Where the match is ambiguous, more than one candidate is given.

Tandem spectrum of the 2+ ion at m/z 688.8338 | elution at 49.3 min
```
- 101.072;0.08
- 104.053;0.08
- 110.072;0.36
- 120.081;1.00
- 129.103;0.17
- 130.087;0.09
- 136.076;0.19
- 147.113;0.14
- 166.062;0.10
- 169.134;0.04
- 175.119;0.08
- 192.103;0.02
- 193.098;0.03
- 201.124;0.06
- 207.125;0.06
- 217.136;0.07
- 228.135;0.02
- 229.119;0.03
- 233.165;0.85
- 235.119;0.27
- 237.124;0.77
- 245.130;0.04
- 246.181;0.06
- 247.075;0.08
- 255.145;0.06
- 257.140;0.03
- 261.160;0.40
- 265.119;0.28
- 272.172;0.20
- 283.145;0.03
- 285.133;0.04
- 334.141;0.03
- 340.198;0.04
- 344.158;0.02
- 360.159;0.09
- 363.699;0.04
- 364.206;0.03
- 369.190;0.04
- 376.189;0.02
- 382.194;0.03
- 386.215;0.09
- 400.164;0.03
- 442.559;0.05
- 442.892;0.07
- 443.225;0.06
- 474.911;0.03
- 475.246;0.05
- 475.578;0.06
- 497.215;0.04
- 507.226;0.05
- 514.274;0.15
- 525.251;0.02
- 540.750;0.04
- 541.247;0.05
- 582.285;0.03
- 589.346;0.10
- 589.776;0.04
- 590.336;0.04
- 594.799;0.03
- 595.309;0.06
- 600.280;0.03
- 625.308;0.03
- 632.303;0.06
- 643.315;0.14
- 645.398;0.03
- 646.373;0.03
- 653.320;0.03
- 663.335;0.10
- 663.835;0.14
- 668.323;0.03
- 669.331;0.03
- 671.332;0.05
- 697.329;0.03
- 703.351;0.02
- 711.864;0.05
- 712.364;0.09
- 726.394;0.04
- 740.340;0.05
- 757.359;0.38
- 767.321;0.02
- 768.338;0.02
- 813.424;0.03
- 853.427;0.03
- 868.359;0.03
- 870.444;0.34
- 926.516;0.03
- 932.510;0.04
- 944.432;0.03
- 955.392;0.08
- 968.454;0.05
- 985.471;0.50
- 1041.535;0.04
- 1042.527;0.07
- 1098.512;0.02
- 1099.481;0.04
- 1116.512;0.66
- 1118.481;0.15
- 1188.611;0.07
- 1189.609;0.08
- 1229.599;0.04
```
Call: FLMDLNEQNPR
Confidence in the match: almost certain
Modifications: none
Monoisotopic mass: 1375.6554 Da
Share of listed intensity explained: 51%
Bonds covered: 10 of 10
Order taken from the database: none
Matched peaks: 101.072 is imm Q; 104.053 is imm M; 120.081 is imm F; 175.119 is y1; 201.124 is int DL-CO; 228.135 is int LN; 229.119 is int DL; 233.165 is a2; 247.075 is int MD; 255.145 is y2-NH3; 261.160 is b2; 272.172 is y2; 360.159 is int LMD; 364.206 is a3; 369.190 is y3-NH3; 386.215 is y3; 507.226 is b4; 514.274 is y4; 625.308 is y5-H2O; 643.315 is y5; 740.340 is y6-NH3; 757.359 is y6; 870.444 is y7; 985.471 is y8; 1099.481 is y9-NH3; 1116.512 is y9; 1229.599 is y10

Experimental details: Organism(s): Homo sapiens. Experimental condition: material: liver tissue; method: LC-MS/MS, Q Exactive HF. Acquired with HCD fragmentation.